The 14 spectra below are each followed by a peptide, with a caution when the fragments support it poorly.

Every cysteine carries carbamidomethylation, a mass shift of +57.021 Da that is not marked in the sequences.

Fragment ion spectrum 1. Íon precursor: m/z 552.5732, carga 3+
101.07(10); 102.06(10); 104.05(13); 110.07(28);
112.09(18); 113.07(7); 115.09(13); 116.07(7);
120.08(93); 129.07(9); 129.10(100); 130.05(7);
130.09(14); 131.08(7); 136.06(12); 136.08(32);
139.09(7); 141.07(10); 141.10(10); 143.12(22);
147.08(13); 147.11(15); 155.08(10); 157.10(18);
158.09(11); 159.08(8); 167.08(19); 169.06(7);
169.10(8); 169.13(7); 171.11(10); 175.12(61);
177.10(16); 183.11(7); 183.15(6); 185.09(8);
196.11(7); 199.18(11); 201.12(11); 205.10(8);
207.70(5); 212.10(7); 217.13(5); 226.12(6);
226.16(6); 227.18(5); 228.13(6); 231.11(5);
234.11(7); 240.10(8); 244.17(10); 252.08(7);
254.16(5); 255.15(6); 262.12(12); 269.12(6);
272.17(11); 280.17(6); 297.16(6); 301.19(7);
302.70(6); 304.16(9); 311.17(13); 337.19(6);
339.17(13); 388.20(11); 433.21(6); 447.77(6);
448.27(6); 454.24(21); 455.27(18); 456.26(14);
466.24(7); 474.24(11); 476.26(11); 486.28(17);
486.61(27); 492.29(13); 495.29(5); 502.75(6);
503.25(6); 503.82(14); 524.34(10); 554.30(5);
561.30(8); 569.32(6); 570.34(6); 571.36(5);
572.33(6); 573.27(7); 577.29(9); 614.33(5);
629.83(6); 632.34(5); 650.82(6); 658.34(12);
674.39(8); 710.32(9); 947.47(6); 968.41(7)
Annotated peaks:
ion	m/z
y1 +R	175.12
y8²⁺	476.26
y10²⁺ +SD	577.29
y11²⁺ +F	650.82
y1-NH3	158.09
y4-NH3	456.26
Imm-R-NH3	112.09
Imm-F	120.08
Imm-Y	136.08
Potential peptides:
  S[Phospho]STFSDYSLDAARR, probability 25%
  SS[Phospho]TFSDYSLDAARR, probability 20%
  SST[Phospho]FSDYSLDAARR, probability 10%
  none of these, probability 45%
The doubt is over which residue is modified.

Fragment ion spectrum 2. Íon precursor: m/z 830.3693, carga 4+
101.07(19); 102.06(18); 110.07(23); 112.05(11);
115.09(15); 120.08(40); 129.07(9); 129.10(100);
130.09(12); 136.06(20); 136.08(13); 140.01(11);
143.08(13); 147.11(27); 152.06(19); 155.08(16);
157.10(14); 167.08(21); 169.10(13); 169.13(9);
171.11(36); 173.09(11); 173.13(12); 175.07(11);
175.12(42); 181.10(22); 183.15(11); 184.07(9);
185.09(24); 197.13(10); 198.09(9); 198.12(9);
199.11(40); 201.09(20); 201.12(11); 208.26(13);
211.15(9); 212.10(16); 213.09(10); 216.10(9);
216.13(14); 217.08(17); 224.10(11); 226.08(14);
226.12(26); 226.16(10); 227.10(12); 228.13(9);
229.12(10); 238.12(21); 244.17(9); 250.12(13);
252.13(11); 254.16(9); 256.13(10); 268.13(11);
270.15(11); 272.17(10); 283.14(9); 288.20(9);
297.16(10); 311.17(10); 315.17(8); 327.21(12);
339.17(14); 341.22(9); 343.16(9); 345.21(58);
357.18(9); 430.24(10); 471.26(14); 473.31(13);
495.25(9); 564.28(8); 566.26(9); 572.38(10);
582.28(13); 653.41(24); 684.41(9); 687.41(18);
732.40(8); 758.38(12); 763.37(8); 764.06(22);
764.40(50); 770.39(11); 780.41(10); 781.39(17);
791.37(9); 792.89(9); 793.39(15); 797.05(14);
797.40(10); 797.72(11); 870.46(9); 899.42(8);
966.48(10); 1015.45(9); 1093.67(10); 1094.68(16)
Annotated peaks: -
Potential peptides: no peptide assigned

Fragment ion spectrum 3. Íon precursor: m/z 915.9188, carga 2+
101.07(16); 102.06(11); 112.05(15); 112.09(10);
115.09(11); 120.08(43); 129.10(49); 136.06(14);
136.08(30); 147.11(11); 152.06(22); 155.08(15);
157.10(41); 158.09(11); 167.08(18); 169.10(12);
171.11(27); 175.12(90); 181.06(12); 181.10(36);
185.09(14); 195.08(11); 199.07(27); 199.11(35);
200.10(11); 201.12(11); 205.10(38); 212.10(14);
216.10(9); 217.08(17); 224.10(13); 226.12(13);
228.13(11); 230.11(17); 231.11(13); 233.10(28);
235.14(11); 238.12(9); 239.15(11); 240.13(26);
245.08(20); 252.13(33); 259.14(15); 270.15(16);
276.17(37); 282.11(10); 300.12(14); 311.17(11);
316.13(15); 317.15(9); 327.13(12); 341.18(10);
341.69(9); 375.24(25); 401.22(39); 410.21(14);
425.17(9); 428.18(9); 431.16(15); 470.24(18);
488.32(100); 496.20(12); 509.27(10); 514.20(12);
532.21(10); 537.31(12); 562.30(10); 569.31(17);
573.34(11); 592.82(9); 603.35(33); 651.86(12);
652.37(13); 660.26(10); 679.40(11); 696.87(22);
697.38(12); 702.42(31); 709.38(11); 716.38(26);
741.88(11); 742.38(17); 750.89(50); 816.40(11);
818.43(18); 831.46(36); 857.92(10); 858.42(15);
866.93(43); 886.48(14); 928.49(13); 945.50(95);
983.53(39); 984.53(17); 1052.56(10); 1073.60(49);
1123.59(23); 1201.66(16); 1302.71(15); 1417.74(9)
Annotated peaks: -
Potential peptides: no peptide assigned

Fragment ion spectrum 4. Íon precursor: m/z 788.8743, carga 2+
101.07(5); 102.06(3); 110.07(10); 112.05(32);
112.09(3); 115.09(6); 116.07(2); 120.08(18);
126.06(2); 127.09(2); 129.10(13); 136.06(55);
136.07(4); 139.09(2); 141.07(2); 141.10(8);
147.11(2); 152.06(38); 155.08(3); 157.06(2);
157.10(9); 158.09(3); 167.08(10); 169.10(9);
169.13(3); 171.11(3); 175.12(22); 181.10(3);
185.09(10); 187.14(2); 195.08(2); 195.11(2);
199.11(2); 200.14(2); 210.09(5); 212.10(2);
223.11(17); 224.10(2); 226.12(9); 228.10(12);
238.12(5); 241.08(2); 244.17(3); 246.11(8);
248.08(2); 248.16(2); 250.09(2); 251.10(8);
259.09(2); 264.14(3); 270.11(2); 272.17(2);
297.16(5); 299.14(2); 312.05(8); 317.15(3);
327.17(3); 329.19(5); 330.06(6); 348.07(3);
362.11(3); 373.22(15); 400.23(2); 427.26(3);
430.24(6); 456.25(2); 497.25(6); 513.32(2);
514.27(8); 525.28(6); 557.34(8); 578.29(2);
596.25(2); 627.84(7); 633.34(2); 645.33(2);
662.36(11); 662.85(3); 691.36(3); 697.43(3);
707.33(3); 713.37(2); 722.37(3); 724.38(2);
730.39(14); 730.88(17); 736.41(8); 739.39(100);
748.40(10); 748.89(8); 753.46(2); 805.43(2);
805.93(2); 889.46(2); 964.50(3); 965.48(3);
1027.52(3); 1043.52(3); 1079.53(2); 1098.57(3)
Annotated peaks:
ion	m/z
y1 +R	175.12
b2 +TP	199.11
b3 +Q	327.17
b6 +TRE	713.37
y1-NH3	158.09
b2-H2O	181.10
a2	171.11
Imm-Q	101.07
Imm-E	102.06
Imm-R-NH3	112.09
Potential peptides:
  TPQTRECVRCNR, probability 35%
  none of these, probability 65%

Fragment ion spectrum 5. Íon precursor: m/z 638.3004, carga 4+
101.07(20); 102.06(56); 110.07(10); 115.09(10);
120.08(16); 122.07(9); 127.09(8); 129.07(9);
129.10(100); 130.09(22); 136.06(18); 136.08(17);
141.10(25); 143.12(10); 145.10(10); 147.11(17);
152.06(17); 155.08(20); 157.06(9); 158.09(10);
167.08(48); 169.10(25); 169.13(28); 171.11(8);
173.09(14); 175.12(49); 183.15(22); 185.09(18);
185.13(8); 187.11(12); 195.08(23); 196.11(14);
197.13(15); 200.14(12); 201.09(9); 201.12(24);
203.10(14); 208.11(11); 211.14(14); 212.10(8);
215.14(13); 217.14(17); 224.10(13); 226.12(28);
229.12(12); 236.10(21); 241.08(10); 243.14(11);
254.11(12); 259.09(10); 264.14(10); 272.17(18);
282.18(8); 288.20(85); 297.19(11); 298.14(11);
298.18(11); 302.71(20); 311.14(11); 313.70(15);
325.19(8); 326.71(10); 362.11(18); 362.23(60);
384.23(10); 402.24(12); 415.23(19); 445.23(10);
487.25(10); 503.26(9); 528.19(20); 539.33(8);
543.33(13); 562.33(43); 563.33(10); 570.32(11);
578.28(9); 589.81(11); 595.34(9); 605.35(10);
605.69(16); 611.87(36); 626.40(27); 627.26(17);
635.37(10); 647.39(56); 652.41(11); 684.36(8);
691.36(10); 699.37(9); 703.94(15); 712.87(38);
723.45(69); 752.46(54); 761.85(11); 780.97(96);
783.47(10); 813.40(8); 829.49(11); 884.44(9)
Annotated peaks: -
Potential peptides: not identified

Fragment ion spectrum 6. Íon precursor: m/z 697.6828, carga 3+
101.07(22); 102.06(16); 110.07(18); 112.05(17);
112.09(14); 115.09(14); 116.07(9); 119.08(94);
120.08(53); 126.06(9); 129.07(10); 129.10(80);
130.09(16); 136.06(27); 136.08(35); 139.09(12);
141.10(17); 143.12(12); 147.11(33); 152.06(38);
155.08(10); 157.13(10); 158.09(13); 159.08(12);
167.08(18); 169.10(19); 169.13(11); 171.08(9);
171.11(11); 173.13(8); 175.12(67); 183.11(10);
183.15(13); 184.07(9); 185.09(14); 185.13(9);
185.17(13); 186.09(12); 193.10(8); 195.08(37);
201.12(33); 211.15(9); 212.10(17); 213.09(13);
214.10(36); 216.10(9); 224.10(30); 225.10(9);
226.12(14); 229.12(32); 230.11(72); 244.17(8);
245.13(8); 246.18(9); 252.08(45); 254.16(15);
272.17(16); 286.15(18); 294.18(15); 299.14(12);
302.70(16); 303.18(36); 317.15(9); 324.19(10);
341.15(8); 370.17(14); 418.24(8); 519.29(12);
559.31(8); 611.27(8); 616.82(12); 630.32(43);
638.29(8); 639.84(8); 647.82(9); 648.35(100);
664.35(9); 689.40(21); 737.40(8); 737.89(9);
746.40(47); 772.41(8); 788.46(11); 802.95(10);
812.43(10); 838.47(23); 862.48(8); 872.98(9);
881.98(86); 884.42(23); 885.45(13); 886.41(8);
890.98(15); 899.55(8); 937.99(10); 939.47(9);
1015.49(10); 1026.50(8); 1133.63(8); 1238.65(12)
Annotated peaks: -
Potential peptides: no peptide assigned

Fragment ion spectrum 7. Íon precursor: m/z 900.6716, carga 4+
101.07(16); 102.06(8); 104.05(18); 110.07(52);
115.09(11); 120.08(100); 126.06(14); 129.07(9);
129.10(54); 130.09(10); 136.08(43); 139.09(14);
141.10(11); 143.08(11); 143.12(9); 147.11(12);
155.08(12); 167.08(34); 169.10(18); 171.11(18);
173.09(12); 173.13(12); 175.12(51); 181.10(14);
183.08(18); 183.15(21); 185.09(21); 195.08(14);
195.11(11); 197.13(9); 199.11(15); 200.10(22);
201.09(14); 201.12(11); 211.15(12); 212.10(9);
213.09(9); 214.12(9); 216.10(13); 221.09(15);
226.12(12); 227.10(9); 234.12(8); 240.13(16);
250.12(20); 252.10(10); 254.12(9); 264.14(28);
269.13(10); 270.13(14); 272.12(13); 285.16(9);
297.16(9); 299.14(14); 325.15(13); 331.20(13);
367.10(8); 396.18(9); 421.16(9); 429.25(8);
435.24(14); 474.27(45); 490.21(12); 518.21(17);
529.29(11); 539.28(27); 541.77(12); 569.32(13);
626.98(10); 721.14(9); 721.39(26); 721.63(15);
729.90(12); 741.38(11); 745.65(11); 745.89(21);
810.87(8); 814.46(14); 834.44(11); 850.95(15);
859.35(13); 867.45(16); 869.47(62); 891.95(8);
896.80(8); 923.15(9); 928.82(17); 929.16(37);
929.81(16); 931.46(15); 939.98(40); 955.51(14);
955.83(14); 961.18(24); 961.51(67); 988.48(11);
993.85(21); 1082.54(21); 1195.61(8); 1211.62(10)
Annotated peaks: -
Potential peptides: unassigned

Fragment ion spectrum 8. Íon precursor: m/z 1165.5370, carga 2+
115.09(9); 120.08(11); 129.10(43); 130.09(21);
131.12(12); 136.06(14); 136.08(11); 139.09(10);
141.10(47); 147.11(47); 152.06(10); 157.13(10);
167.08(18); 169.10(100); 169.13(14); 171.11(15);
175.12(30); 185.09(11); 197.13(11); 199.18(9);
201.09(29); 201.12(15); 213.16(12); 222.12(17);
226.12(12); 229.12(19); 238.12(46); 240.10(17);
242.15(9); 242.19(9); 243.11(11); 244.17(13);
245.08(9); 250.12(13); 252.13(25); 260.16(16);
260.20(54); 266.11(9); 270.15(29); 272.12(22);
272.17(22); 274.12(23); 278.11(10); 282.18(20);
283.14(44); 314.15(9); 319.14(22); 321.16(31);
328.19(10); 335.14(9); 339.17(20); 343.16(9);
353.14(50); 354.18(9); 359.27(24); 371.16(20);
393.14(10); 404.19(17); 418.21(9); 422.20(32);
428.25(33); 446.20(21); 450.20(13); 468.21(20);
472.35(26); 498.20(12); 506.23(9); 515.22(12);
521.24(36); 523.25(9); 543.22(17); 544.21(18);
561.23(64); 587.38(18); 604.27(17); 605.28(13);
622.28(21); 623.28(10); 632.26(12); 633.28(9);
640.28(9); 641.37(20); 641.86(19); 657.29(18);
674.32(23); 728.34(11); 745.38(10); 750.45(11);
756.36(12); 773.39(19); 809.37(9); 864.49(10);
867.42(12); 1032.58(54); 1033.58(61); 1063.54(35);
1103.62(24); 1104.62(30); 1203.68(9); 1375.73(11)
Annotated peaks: -
Potential peptides: none found

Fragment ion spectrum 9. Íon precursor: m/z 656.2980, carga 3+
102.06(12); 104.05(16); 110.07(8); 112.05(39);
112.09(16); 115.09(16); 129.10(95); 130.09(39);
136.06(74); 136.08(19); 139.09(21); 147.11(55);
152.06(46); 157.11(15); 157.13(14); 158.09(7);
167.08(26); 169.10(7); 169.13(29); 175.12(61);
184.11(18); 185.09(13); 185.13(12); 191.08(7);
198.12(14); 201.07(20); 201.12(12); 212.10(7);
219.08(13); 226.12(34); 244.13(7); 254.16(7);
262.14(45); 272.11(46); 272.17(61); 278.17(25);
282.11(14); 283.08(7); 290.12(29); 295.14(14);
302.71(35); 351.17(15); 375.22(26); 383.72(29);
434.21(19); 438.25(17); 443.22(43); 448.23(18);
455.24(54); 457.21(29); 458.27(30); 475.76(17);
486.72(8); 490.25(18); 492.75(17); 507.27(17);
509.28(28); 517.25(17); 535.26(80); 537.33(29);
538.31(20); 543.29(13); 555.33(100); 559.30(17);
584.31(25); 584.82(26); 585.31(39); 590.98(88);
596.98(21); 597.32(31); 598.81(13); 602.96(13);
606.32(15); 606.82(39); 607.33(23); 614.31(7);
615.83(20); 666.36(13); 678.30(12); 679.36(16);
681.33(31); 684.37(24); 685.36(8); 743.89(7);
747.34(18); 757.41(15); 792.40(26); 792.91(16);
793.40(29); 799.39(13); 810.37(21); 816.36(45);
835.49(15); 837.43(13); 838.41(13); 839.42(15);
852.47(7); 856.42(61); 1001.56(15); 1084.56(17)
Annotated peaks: -
Potential peptides: unknown

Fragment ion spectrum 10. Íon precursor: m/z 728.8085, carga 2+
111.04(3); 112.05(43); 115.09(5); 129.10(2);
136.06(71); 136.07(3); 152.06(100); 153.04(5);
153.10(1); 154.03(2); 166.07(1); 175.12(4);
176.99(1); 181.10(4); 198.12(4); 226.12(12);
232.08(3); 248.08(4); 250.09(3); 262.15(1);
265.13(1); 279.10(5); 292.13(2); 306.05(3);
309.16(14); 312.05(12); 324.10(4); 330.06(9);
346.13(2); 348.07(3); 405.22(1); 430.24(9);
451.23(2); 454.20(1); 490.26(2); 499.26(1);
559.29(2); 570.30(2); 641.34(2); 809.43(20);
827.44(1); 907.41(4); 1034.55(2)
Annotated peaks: -
Potential peptides: unidentified

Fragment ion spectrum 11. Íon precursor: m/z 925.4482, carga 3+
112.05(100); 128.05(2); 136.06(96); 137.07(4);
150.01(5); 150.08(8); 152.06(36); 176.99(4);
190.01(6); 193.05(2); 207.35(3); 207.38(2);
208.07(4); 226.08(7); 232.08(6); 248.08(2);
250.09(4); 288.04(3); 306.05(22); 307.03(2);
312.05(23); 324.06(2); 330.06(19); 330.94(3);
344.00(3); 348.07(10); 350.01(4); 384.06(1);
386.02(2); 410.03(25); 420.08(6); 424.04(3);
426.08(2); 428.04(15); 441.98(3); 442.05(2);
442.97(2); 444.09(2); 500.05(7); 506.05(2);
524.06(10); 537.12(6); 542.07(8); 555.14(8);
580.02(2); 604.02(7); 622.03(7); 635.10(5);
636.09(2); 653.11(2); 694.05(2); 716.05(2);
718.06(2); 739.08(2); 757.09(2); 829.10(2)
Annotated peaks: -
Potential peptides: none found

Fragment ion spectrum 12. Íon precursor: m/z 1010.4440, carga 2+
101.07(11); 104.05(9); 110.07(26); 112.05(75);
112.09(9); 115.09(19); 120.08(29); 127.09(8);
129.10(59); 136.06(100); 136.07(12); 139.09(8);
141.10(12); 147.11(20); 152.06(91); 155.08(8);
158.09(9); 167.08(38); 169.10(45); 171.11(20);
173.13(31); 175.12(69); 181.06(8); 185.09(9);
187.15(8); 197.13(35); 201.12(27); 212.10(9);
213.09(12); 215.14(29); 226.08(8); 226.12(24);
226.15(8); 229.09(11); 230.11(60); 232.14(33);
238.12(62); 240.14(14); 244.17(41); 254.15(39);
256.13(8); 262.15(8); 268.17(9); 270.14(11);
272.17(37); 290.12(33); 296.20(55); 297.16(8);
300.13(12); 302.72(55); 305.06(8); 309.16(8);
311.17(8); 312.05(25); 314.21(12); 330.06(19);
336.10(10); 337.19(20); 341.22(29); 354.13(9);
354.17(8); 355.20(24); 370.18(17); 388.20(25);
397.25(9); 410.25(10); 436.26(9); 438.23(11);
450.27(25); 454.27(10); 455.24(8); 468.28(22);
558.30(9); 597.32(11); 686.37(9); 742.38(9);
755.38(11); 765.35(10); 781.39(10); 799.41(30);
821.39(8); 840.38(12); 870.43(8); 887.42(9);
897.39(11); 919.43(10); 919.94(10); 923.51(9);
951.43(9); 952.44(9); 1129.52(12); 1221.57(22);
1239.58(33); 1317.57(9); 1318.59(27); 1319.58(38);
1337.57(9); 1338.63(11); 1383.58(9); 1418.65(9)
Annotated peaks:
ion	m/z
y1 +R	175.12
y2 +G	232.14
y9	897.39
b2 +LT	215.14
b3 +V	314.21
y1-NH3	158.09
y4-H3PO4	388.20
y6-H3PO4	558.30
y8-H3PO4	742.38
y9-H3PO4	799.41
y10-H3PO4	870.43
b2-H2O	197.13
b3-H2O	296.20
b5-H3PO4	468.28
a2	187.15
Imm-R-NH3	112.09
Potential peptides:
  LTVAT[Phospho]VGGGSEAGPSGLSS[Phospho]GR, probability 50%
  LTVAT[Phospho]VGGGSEAGPSGLS[Phospho]SGR, probability 25%
  LTVATVGGGS[Phospho]EAGPSGLSS[Phospho]GR, probability 15%
  LTVATVGGGS[Phospho]EAGPSGLS[Phospho]SGR, probability 10%
The doubt is over which residue is modified.

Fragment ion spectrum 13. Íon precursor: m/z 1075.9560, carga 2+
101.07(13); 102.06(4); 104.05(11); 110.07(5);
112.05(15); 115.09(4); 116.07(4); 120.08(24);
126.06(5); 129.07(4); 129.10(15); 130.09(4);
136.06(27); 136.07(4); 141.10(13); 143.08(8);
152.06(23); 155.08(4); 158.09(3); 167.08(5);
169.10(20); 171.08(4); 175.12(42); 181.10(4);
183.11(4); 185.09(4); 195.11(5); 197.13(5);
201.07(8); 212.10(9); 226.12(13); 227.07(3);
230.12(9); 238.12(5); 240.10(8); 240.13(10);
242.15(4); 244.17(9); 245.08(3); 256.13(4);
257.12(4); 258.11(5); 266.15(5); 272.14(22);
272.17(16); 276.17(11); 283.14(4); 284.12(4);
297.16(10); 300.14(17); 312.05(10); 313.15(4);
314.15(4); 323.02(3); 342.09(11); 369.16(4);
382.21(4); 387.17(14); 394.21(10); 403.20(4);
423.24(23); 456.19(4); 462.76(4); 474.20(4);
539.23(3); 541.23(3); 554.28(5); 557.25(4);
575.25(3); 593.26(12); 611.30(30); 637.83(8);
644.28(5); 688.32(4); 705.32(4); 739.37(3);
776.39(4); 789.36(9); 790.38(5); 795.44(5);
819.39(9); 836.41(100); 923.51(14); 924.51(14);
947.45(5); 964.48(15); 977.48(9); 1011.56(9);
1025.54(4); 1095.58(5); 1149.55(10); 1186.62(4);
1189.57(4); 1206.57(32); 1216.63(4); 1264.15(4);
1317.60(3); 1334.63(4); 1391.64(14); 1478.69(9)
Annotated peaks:
ion	m/z
y1 +R	175.12
y2 +T	276.17
y3 +F	423.24
y4 +M	554.28
y5 +G	611.30
y6 +Q	739.37
y7 +P	836.41
y8 +Q	964.48
y10 +GQ	1149.55
y11 +G	1206.57
y12 +Q	1334.63
y13 +G	1391.64
y14 +S	1478.69
y15²⁺ +T	790.38
y1-NH3	158.09
y7-NH3	819.39
y8-NH3	947.45
y12-NH3	1317.60
b2-H2O	201.07
b3-H2O	300.14
b4-H3PO4	387.17
b5-H3PO4	474.20
b6-H3PO4	575.25
internal QP	226.12
internal QQ	257.12
internal PQG	283.14
internal GQQ	314.15
Imm-Q	101.07
Imm-M	104.05
Imm-F	120.08
Potential peptides:
  MSVS[Phospho]STSGQGGQQPQGMFTR, probability 35%
  MS[Phospho]VSSTSGQGGQQPQGMFTR, probability 35%
  MSVSS[Phospho]TSGQGGQQPQGMFTR, probability 20%
  MSVSST[Phospho]SGQGGQQPQGMFTR, probability 5%
The doubt is over which residue is modified.

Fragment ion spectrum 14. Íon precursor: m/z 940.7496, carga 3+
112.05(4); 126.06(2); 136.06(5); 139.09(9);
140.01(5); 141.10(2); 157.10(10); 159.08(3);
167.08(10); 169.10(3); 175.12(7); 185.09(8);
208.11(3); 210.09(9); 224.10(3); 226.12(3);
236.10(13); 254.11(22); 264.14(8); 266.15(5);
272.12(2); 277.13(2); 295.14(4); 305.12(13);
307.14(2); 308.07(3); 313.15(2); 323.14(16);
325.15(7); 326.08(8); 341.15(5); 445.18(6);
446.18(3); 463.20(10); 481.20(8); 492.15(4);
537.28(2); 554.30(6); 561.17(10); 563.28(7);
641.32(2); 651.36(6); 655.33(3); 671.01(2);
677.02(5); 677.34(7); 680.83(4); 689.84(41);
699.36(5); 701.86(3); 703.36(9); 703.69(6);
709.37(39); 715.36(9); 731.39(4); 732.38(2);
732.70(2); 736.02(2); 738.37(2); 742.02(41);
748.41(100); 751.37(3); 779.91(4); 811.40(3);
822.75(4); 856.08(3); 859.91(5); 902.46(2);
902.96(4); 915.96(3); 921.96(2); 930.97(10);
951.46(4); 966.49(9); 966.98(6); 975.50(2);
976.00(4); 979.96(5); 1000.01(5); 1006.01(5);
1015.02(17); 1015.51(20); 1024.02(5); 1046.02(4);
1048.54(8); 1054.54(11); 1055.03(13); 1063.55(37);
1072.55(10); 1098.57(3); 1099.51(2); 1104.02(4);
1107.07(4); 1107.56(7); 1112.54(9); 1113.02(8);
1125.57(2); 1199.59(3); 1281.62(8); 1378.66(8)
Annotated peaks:
ion	m/z
y1 +R	175.12
y6	554.30
y7 +P	651.36
y8 +P	748.41
y11 +PSS[Phospho]	1099.51
y20²⁺	951.46
y21²⁺ +G	979.96
y24²⁺ +PPA	1112.54
b2 +AS	159.08
b3 +S[Phospho]	326.08
y6-NH3	537.28
y8-NH3	731.39
y15-H3PO4²⁺	701.86
y17-H3PO4²⁺	779.91
y20-H3PO4²⁺	902.46
y21-H3PO4²⁺	930.97
y22-H3PO4²⁺	966.49
y23-H3PO4²⁺	1015.02
y24-H3PO4²⁺	1063.55
y24-NH3²⁺	1104.02
y25-H3PO4²⁺	1107.07
b3-H2O	308.07
b4-H3PO4	325.15
b5-H2O	492.15
internal PAG	226.12
internal PSS-H2O	254.11
internal PPA	266.15
internal PSS	272.12
y20-H3PO4²⁺ isotope	902.96
y25-H3PO4²⁺ isotope	1107.56
Potential peptides:
  ASS[Phospho]PSSPPAGGSTGVSSARPSS[Phospho]PPPPGGAR, probability 70%
  ASS[Phospho]PSSPPAGGSTGVSSARPS[Phospho]SPPPPGGAR, probability 15%
  none of these, probability 15%
The doubt is over which residue is modified.

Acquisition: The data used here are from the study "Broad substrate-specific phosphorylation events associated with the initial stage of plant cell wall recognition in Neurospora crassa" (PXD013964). The origin of the sample is Neurospora crassa. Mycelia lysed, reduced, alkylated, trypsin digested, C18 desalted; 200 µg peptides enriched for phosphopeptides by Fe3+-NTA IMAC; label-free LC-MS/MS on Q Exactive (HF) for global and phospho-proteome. The peptides come from proteins digested with trypsin.